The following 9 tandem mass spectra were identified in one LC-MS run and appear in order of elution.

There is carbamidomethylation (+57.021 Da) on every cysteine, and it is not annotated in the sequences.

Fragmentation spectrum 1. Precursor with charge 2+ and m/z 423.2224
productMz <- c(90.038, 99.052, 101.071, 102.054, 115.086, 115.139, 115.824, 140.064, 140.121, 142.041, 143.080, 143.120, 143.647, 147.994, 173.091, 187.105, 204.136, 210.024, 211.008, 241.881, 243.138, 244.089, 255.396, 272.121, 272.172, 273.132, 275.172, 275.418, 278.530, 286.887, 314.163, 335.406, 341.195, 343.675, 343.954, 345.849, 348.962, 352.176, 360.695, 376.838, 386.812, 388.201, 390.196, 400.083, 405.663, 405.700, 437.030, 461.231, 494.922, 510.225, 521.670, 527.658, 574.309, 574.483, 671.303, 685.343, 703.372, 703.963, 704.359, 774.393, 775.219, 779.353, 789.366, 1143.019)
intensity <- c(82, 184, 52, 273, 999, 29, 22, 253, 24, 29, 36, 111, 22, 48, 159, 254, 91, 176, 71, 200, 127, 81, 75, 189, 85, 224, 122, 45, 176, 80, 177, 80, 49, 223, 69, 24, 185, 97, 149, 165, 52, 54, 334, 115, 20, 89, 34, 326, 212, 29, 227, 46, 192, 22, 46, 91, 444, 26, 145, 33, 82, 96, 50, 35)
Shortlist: {"AAELADAGK": "secure"}
PTMs: none
Chemical formula: C35H60N10O14
Intensity explained: 45%
Observed mass: 844.430 Da
What each peak is: 102.054 -> immonium E; 115.086 -> a2; 143.080 -> b2; 187.105 -> y2-NH3; 204.136 -> y2; 244.089 -> int. DAG; 272.121 -> b3; 275.172 -> y3; 343.675 -> y7-NH3++; 352.176 -> y7++; 390.196 -> y4; 461.231 -> y5; 574.309 -> y6; 685.343 -> y7-H2O; 703.372 -> y7; 774.393 -> y8

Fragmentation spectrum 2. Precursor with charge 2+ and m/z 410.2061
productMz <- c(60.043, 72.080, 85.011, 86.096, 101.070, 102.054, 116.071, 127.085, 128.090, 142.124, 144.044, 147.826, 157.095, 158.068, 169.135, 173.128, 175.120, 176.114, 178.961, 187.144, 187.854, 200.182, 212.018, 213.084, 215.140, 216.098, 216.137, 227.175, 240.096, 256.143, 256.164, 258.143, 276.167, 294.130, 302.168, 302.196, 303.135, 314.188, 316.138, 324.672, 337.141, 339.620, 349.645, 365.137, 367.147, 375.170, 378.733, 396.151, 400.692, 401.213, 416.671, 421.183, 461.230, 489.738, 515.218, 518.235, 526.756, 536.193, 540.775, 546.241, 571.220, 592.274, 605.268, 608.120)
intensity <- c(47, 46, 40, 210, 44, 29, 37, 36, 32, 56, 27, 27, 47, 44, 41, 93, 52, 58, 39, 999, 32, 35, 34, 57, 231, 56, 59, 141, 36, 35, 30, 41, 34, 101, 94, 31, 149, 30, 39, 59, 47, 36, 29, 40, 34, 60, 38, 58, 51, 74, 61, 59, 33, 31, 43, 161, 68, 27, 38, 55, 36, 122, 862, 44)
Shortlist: {"TISPMDR": "probable"}
PTMs: none
Chemical formula: C33H58N10O12S
Intensity explained: 55%
Observed mass: 818.398 Da
What each peak is: 60.043 -> immonium S; 86.096 -> immonium L/I; 175.120 -> y1; 187.144 -> a2; 215.140 -> b2; 294.130 -> y5-H2O++; 302.168 -> b3; 303.135 -> y5++; 421.183 -> y3; 518.235 -> y4; 605.268 -> y5

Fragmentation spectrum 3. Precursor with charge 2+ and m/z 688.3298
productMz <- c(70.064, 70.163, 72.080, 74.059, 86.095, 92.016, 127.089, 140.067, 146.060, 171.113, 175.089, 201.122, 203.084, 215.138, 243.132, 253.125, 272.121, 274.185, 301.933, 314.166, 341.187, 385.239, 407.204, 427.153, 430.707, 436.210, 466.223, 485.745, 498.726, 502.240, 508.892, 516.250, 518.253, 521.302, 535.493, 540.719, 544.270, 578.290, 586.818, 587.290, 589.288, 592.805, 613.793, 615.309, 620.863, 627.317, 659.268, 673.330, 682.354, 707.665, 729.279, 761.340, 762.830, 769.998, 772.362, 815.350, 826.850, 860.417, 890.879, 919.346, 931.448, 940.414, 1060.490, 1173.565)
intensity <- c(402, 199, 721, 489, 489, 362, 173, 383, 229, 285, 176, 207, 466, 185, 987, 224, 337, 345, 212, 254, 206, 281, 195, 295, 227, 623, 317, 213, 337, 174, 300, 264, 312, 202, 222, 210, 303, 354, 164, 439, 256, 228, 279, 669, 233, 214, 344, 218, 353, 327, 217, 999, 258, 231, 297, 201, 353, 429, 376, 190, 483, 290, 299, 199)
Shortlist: {"AMLEAVGDADEVR": "secure"}
PTMs: none
Chemical formula: C56H94N16O22S
Intensity explained: 38%
Observed mass: 1374.645 Da
What each peak is: 72.080 -> immonium V; 86.095 -> immonium L/I; 175.089 -> a2; 203.084 -> b2; 272.121 -> int. VGD; 274.185 -> y2; 430.707 -> y8++; 466.223 -> y9++; 516.250 -> b5; 518.253 -> y4; 578.290 -> y11-H2O++; 587.290 -> y11++; 589.288 -> y5; 615.309 -> b6; 761.340 -> y7; 860.417 -> y8; 931.448 -> y9; 1060.490 -> y10; 1173.565 -> y11

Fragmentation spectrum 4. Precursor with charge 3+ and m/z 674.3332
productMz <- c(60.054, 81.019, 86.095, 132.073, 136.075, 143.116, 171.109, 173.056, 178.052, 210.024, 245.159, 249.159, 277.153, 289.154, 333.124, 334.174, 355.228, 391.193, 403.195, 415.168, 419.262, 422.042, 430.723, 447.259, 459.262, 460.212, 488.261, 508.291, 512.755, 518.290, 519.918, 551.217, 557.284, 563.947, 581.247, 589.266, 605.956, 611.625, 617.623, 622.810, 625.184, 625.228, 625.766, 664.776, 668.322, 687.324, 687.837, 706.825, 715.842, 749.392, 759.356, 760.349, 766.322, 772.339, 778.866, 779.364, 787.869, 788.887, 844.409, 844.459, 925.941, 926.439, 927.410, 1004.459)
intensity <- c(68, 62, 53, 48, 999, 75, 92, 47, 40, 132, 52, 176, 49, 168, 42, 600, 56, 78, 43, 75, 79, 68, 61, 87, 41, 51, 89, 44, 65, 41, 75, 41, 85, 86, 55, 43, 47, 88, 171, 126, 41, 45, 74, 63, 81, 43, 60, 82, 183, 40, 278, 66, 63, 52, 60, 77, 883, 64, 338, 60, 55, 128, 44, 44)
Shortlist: {"GLYLGSGEGYGASHAINQAR": "probable"}
PTMs: none
Chemical formula: C87H133N27O29
Intensity explained: 59%
Observed mass: 2019.978 Da
What each peak is: 86.095 -> immonium L/I; 136.075 -> immonium Y; 143.116 -> a2; 249.159 -> int. LY-CO; 277.153 -> int. LY; 334.174 -> b3; 419.262 -> a4; 447.259 -> b4; 488.261 -> y4; 622.810 -> y12++; 668.322 -> prec-H2O+++; 687.324 -> y13++; 715.842 -> y14++; 759.356 -> y15++; 778.866 -> y16-H2O++; 779.364 -> y16-H2O++ M+1; 787.869 -> y16++; 844.409 -> y17++; 925.941 -> y18++

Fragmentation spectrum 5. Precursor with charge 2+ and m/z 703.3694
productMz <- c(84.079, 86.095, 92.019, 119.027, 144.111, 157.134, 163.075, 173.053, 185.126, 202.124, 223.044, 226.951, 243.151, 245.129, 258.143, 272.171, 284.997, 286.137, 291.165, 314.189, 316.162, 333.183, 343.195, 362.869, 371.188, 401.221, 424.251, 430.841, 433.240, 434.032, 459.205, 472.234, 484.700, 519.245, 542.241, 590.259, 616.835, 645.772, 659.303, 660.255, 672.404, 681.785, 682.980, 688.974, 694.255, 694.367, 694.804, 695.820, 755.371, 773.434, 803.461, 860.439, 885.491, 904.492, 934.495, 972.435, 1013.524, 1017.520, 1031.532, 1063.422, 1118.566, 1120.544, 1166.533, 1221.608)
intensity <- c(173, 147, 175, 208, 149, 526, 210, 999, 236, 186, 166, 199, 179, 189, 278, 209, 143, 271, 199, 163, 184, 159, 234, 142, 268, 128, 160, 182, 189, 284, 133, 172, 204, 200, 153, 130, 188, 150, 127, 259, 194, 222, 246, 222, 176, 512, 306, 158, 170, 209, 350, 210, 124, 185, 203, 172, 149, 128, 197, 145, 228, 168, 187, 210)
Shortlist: {"AIGETMAVTVAAGSK": "probable"}
PTMs: none
Chemical formula: C59H104N16O21S
Intensity explained: 27%
Observed mass: 1404.724 Da
What each peak is: 84.079 -> immonium K-NH3; 86.095 -> immonium L/I; 157.134 -> a2; 185.126 -> b2; 291.165 -> y3; 343.195 -> a4; 371.188 -> b4; 433.240 -> y5; 472.234 -> b5; 694.367 -> prec-H2O++; 755.371 -> b8-H2O; 803.461 -> y9; 934.495 -> y10; 1017.520 -> y11-H2O; 1221.608 -> y13

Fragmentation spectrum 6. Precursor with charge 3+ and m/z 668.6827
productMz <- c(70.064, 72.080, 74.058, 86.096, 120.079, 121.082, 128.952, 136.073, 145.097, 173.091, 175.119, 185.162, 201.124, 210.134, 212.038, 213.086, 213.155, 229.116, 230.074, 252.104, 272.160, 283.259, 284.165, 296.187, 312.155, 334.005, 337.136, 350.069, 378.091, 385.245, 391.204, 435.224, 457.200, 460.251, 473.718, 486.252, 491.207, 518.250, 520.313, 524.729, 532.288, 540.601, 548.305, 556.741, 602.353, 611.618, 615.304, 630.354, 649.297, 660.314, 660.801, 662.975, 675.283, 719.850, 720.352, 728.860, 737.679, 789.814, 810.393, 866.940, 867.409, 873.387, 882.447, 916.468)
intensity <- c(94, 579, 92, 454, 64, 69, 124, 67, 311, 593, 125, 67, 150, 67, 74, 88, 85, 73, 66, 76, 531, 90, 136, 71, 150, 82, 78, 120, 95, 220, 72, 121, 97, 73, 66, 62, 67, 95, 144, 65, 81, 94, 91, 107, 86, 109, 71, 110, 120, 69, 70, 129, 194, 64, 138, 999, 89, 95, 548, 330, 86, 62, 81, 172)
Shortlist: {"TAVLYPDVYTNHVQVER": "probable"}
PTMs: none
Chemical formula: C90H138N24O28
Intensity explained: 62%
Observed mass: 2003.026 Da
What each peak is: 70.064 -> immonium P; 72.080 -> immonium V; 86.096 -> immonium L/I; 136.073 -> immonium Y; 145.097 -> a2; 173.091 -> b2; 175.119 -> y1; 201.124 -> int. VE-CO; 213.086 -> int. PD; 229.116 -> int. VE; 272.160 -> b3; 312.155 -> int. PDV; 385.245 -> b4; 520.313 -> a5; 548.305 -> b5; 630.354 -> y5; 719.850 -> y12-H2O++; 720.352 -> y12-NH3++; 728.860 -> y12++; 810.393 -> y13++; 866.940 -> y14++; 916.468 -> y15++

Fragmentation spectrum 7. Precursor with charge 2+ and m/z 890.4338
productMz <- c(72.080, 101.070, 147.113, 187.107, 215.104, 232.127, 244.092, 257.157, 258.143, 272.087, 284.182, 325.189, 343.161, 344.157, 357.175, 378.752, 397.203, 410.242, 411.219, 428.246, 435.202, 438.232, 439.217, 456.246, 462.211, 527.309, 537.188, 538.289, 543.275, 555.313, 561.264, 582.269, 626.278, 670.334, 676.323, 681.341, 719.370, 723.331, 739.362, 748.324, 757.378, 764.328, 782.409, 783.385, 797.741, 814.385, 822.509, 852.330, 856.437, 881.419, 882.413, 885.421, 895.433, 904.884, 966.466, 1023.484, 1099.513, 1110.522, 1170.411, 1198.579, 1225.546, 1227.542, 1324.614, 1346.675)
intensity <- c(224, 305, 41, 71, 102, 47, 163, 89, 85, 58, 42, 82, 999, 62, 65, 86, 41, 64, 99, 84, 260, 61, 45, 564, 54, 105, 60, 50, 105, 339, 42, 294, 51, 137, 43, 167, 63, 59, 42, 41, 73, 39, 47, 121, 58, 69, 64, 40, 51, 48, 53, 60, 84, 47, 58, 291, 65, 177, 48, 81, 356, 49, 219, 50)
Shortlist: {"VDQIVDSGADVVFCQK": "secure"}
PTMs: only the fixed ones
Chemical formula: C76H122N20O27S
Intensity explained: 77%
Observed mass: 1778.853 Da
What each peak is: 72.080 -> immonium V; 101.070 -> immonium Q; 147.113 -> y1; 187.107 -> a2; 215.104 -> b2; 244.092 -> int. DQ; 258.143 -> y2-NH3; 343.161 -> b3; 357.175 -> int. DQI; 428.246 -> a4; 435.202 -> y3; 438.232 -> b4-H2O; 439.217 -> b4-NH3; 456.246 -> b4; 538.289 -> b5-NH3; 555.313 -> b5; 582.269 -> y4; 670.334 -> b6; 681.341 -> y5; 719.370 -> y13++; 739.362 -> b7-H2O; 757.378 -> b7; 783.385 -> y14++; 814.385 -> b8; 881.419 -> prec-H2O++; 885.421 -> b9; 895.433 -> y7; 966.466 -> y8; 1023.484 -> y9; 1099.513 -> b11; 1110.522 -> y10; 1198.579 -> b12; 1225.546 -> y11; 1324.614 -> y12

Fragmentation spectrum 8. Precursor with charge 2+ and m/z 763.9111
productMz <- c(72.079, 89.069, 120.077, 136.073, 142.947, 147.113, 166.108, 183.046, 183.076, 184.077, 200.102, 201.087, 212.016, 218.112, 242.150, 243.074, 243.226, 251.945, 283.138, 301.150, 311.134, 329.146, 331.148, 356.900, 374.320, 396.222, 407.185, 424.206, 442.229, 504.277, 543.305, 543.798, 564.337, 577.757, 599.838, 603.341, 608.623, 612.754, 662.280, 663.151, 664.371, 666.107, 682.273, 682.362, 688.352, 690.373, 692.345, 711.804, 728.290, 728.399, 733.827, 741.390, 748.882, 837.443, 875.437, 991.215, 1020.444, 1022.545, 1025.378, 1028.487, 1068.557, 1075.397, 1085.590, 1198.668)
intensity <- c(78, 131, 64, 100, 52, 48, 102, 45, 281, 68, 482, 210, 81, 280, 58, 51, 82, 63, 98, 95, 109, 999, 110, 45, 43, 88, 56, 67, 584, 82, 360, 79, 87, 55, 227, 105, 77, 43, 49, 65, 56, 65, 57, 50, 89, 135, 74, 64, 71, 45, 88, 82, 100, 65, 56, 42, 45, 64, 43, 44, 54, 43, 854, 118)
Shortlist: {"[Acetyl]-SAQLPANLSVETVR": "probable"}
PTMs: acetylation on the N-terminus
Chemical formula: C65H111N19O23
Intensity explained: 62%
Observed mass: 1525.808 Da
What each peak is: 72.079 -> immonium V; 183.076 -> b2-H2O; 200.102 -> int. AQ; 201.087 -> b2; 242.150 -> int. QL; 283.138 -> int. PAN; 301.150 -> a3; 311.134 -> b3-H2O; 329.146 -> b3; 396.222 -> int. LPAN; 442.229 -> b4; 504.277 -> y4; 543.305 -> y10++; 599.838 -> y11++; 603.341 -> y5; 690.373 -> y6; 837.443 -> b8; 1068.557 -> y10-NH3; 1085.590 -> y10; 1198.668 -> y11

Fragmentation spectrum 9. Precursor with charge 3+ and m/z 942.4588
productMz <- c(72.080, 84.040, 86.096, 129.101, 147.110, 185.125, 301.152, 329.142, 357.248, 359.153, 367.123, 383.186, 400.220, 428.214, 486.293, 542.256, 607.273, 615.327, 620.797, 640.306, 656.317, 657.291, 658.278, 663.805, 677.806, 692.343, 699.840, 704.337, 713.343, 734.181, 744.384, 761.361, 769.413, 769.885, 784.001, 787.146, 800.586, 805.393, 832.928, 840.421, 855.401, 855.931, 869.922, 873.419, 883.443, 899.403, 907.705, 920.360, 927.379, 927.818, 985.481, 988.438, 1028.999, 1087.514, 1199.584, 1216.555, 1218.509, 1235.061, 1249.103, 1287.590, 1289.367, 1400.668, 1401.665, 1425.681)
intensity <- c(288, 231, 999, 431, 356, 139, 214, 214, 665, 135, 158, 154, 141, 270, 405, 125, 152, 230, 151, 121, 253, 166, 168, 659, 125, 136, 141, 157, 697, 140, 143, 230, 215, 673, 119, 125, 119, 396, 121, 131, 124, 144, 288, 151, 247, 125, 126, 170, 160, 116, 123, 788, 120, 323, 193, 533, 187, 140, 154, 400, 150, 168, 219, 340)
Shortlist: {"AGAEVNDIKSPDEVIAEVDEEEEPIK": "secure"}
PTMs: none
Chemical formula: C120H193N29O49
Intensity explained: 72%
Observed mass: 2824.355 Da
What each peak is: 72.080 -> immonium V; 86.096 -> immonium L/I; 129.101 -> y1-H2O; 147.110 -> y1; 301.152 -> a4; 329.142 -> b4; 357.248 -> y3; 400.220 -> a5; 428.214 -> b5; 486.293 -> y4; 542.256 -> b6; 615.327 -> y5; 657.291 -> b7; 663.805 -> b13++; 692.343 -> y12-NH3++; 704.337 -> b14-H2O++; 713.343 -> b14++; 744.384 -> y6; 761.361 -> b15-NH3++; 769.885 -> b15++; 805.393 -> b16++; 855.401 -> y7-H2O; 869.922 -> b17++; 873.419 -> y7; 985.481 -> b10; 988.438 -> y8; 1087.514 -> y9; 1199.584 -> y21++; 1216.555 -> y10; 1235.061 -> b23++; 1249.103 -> y22++; 1287.590 -> y11; 1400.668 -> y12; 1401.665 -> y12 M+1; 1425.681 -> b14

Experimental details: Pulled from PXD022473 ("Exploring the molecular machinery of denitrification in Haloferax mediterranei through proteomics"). Sample species: Haloferax mediterranei ATCC 33500. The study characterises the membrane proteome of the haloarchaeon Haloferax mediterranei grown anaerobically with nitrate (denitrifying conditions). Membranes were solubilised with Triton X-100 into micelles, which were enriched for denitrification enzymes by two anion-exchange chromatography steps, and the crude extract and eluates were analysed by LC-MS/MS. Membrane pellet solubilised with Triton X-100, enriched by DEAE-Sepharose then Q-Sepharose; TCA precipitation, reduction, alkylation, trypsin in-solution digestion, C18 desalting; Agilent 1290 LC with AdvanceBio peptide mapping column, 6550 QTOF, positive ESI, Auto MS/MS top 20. Sample details: strain: R-4 (ATCC 33500); material: membrane fraction (detergent micelles); genotype: wild type; treatment: anaerobic with 50 mM nitrate (denitrifying); time: 6 days anaerobic incubation; medium: 20% salt water with 0.5% yeast extract; extract: Triton X-100 solubilised membrane proteins; method: reversed-phase peptide LC, positive ESI QTOF, Auto MS/MS. Digested with trypsin. Fragmentation was carried out by CID.